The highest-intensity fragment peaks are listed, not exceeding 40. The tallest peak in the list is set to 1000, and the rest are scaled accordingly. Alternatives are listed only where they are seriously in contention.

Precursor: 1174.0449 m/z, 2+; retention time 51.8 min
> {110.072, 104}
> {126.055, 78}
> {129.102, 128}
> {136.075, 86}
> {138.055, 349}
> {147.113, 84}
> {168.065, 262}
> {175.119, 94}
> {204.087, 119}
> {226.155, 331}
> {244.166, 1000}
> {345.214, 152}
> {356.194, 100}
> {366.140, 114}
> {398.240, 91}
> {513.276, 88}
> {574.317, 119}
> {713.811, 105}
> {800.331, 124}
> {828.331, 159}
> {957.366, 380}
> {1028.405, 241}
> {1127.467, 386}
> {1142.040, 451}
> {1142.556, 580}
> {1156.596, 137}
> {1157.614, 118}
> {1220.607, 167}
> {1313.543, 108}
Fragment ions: y1 = 147.113, y2 = 244.166, y3 = 345.214, y6 = 574.317, y12 = 1220.607, b8 = 828.331, b9 = 957.366, b10 = 1028.405, b11 = 1127.467, b13 = 1313.543, b14^2+ = 713.811, y1-H2O = 129.102, y2-H2O = 226.155, y4-H2O = 398.240, a8 = 800.331, p-CH4SO^2+ = 1142.040, imm. H = 110.072
Proposed peptide: N[Deamidated]GANEGFHEAVGEIM[Oxidation]SLSAATPK
Chance of being right: 0.75
Not ruled out: NGAN[Deamidated]EGFHEAVGEIM[Oxidation]SLSAATPK (0.10); anything else (0.15)
Localization is not certain.
Measured neutral mass: 2346.075 Da

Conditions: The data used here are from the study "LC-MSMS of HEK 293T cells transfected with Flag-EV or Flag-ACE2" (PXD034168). The sample was sourced from Homo sapiens. Conditions of this sample: strain: HEK293T; material: cell lysate; genotype: Flag-ACE2 overexpression; treatment: bait: Flag-ACE2; extract: anti-FLAG M2 immunoprecipitation, whole gel lane. Digestion enzyme: trypsin. Acquisition: HCD on Q Exactive HF.